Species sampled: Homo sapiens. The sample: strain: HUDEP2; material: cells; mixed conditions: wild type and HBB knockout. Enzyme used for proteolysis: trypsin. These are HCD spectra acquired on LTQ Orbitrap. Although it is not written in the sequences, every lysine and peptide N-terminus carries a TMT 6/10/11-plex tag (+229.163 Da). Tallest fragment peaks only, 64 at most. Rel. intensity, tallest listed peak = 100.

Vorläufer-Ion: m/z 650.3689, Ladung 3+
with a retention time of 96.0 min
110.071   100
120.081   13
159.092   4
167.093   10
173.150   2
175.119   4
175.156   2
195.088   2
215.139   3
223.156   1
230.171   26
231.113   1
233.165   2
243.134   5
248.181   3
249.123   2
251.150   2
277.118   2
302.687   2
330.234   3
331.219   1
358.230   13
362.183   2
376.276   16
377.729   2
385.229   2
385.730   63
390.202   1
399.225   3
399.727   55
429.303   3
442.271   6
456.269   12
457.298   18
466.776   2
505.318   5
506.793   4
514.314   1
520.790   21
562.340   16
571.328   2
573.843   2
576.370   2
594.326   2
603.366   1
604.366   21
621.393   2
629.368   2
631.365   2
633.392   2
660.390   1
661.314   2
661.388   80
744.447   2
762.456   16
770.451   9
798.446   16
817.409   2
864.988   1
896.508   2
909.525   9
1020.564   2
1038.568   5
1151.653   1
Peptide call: QVFGHLEFLSGEK, 99%
Precursor error: +1.3 ppm
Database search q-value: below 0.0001
Source protein: Lysine-rich nucleolar protein 1 (KNOP1, Q1ED39)
Species: Homo sapiens
Measured neutral mass: 1948.085 Da
Assigned peaks:
m/z 110.07: imm(H)
m/z 120.08: imm(F)
m/z 167.09: internal GH-CO
m/z 195.09: internal GH
m/z 215.14: internal LE-CO
m/z 223.16: internal HL-CO
m/z 230.17: tag ion
m/z 243.13: internal LE
m/z 249.12: internal EF-CO
m/z 251.15: internal HL
m/z 277.12: internal EF
m/z 330.23: a1
m/z 358.23: b1
m/z 376.28: y1
m/z 390.20: internal LEF
m/z 399.73: b5^2+
m/z 429.30: a2
m/z 456.27: b6^2+
m/z 457.30: b2
m/z 505.32: y2
m/z 520.79: b7^2+
m/z 562.34: y3
m/z 576.37: a3
m/z 594.33: b8^2+
m/z 604.37: b3
m/z 631.37: y4-H2O
m/z 633.39: a4
m/z 661.39: b4
m/z 744.45: y5-H2O
m/z 762.46: y5
m/z 770.45: a5
m/z 798.45: b5
m/z 909.53: y6
m/z 1020.56: y7-H2O
m/z 1038.57: y7
m/z 1151.65: y8